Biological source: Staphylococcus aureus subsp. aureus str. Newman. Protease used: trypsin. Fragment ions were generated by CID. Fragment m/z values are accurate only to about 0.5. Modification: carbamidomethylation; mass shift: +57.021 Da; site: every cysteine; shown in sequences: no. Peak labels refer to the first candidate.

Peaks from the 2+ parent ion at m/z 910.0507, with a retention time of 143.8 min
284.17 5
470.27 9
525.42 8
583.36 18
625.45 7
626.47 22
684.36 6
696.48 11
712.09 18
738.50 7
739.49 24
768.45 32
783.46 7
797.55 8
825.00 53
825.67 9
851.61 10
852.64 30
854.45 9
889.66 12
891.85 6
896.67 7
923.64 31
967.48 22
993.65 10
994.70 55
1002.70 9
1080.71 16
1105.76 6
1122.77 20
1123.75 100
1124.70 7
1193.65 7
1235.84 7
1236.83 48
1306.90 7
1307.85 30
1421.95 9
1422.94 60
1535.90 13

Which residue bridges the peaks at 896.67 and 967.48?
Delta = 70.81; match: alanine (A) (residue mass 71.04).

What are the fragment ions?
525.42 (y4), 626.47 (y5), 739.49 (y6), 852.64 (y7), 923.64 (y8), 994.70 (y9), 1123.75 (y10), 1236.83 (y11), 1307.85 (y12), 1422.94 (y13), 712.09 (y13++), 1535.90 (y14), 768.45 (y14++), 825.00 (y15++), 284.17 (b3), 583.36 (b6), 696.48 (b7), 896.67 (b9), 967.48 (b10), 1080.71 (b11), 1193.65 (b12), 1105.76 (y10-H2O), 797.55 (a8), 1124.70 (y10 isotope)

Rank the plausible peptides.
AVLIDAIEAALITAYK(+8)K(+8)
P(correct): 0.99

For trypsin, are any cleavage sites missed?
It has none.

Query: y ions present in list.
y4, y5, y6, y7, y8, y9, y10, y11, y12, y13, y14 and y15.